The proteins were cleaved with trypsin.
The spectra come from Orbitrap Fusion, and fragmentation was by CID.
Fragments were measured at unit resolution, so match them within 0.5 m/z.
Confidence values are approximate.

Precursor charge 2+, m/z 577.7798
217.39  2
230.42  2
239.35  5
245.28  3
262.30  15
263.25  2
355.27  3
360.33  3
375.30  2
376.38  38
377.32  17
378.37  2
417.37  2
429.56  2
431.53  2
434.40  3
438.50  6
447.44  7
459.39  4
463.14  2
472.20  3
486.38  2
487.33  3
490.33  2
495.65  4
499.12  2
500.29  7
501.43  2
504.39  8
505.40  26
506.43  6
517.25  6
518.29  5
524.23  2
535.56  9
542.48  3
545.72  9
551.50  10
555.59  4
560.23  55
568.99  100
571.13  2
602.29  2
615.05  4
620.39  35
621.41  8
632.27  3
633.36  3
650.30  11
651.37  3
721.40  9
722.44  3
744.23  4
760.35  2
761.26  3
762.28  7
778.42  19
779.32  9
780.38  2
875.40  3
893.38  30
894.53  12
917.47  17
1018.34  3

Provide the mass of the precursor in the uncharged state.
1153.545 Da, i.e. (m/z − 1.00728) × 2.

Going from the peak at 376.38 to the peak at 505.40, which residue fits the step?
Delta = 129.02; match: glutamate (E) (residue mass 129.04).

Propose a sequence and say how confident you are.
FNDGTDEK[TMT6plex] (prob. 0.99)

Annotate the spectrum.
b2-NH3 (245.28), b2 (262.30), y1 (376.38), y2-H2O (487.33), y7 2+ (504.39), y2 (505.40), y2 isotope (506.43), b5-H2O (517.25), precursor-H2O 2+ (568.99), y3 (620.39), y3 isotope (621.41), b6-H2O (632.27), b6 (650.30), b6 isotope (651.37), y4 (721.40), y4 isotope (722.44), b7-H2O (761.26), b7-NH3 (762.28), y5 (778.42), y6-H2O (875.40), y6 (893.38), y6 isotope (894.53)

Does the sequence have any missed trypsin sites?
No missed sites.

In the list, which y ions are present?
y1, y2, y3, y4, y5, y6 and y7.

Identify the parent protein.
ATP synthase F(1) complex subunit alpha, mitochondrial (Atp5f1a, Q03265), residues 232 to 239.

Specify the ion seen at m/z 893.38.
m/z 893.38 corresponds to y6, i.e. the last 6 residues (DGTDEK), charge 1+.